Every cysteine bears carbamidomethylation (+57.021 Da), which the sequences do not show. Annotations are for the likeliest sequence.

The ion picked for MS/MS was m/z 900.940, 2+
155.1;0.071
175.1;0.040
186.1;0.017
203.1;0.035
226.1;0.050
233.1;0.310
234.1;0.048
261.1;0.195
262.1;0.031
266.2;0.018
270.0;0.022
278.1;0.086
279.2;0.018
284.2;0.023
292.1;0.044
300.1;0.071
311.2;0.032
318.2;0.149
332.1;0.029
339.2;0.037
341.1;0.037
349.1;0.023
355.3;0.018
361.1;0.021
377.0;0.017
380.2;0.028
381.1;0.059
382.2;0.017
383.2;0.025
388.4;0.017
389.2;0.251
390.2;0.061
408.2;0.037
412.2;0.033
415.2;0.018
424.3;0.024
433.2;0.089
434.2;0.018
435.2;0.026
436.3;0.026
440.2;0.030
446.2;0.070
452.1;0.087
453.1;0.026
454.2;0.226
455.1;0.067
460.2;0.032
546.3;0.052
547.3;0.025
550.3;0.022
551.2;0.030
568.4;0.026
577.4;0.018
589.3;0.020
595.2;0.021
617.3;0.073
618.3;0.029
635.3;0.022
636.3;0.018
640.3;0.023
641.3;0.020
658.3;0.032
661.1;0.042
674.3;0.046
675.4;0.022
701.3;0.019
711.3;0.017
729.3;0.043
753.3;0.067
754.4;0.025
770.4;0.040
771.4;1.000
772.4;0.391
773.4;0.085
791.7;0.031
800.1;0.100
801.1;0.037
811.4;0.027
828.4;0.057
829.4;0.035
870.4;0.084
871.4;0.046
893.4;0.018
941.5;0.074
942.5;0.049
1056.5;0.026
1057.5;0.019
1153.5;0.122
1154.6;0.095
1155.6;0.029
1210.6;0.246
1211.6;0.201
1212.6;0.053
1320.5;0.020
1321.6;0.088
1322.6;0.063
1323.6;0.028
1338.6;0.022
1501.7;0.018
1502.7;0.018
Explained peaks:
y1 +K[Label:13C(6)15N(2)]: 155.1
y2 +Y: 318.2
y3 +D: 433.2
y4 +L: 546.3
y5 +A: 617.3
y6 +G: 674.3
y7 +P: 771.4
y8 +V: 870.4
y9 +A: 941.5
y10 +D: 1056.5
y11 +P: 1153.5
y12 +G: 1210.6
y13 +Q: 1338.6
y15^2 +PY: 800.1
b2 +MA: 203.1
y3-H2O: 415.2
y7-H2O: 753.3
y13-NH3: 1321.6
a2: 175.1
a4: 435.2
y3 isotope: 434.2
y4 isotope: 547.3
y5 isotope: 618.3
y6 isotope: 675.4
y7 isotope: 772.4
y8 isotope: 871.4
y9 isotope: 942.5
y10 isotope: 1057.5
y11 isotope: 1154.6
y12 isotope: 1211.6
y13-NH3 isotope: 1322.6
Candidate: MAPYQGPDAVPGALDYK[Label:13C(6)15N(2)] - 99%
Modifications: a heavy SILAC label on K17
Chemical formula: C75[13C]6H121N17[15N]2O25S
Theoretical neutral mass: 1799.8644 Da
Share of listed intensity explained: 52%
Cleavages seen: 14 of 16
Organism: Homo sapiens
Precursor neutral mass: 1799.865 Da
Stretches of unproven order: M1-A2, P3-Y4

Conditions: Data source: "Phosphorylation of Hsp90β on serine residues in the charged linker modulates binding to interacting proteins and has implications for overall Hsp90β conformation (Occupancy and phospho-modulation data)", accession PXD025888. Sample source (organism): Homo sapiens. Acquisition was done on Orbitrap Fusion. Fragment masses are of low resolution, good to about 0.5 m/z.